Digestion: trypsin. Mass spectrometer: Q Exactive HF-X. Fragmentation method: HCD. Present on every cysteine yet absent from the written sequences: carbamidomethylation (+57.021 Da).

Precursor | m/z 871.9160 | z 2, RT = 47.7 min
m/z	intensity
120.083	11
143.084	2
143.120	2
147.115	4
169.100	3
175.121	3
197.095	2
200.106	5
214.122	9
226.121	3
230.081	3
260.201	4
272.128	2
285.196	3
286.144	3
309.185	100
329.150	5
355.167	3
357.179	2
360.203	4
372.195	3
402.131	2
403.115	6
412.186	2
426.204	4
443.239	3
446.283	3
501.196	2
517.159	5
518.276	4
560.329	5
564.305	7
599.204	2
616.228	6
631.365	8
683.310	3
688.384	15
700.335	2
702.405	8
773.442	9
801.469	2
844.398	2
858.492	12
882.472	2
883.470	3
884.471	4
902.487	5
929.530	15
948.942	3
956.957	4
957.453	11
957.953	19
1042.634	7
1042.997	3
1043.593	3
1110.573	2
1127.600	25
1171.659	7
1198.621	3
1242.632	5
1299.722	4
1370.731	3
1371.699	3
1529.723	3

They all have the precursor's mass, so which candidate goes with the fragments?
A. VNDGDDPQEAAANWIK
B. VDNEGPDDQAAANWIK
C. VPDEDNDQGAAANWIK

A. b and y ions matched to peaks: 14 for A, 8 for B and 7 for C.

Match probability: 99%
Assignments:
y1 147.12
b2-NH3 197.10
b2 214.12
y2 260.20
int. EAA 272.13
b3 329.15
int. PQE 355.17
int. NDGD 402.13
int. DGDD 403.12
int. PQEA 426.20
y3 446.28
y4 560.33
y10(2+) 564.31
b6-NH3 599.20
b6 616.23
y5 631.37
y6 702.41
y7 773.44
y8-H2O 884.47
y8 902.49
y10-NH3 1110.57
y10 1127.60
y11 1242.63
y14 1529.72
Another precursor seems to contribute: TGVNAQEIAGIGITNQR (2+), giving y1 175.12, b4 372.20, y4 518.28, y6 688.38, b7 700.34, y7 801.47, y8 858.49, y9 929.53, y11 1171.66, y12 1299.72